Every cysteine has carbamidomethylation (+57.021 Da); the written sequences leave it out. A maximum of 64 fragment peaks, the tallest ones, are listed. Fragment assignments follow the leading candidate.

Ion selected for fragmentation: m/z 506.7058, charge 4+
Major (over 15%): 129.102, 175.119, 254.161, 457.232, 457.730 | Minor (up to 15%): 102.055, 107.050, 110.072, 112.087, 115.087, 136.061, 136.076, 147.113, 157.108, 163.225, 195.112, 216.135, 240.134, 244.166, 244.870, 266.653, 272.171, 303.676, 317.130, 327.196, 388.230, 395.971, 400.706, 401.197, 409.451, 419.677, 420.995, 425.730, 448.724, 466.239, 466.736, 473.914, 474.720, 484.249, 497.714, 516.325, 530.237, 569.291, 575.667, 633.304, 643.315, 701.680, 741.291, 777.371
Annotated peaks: none made
Call: unidentified

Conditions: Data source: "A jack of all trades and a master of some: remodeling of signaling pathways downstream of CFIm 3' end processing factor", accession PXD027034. The biological material was derived from Homo sapiens. The sample: material: cultured cells (cell line). The instrument in this experiment was Q Exactive HF.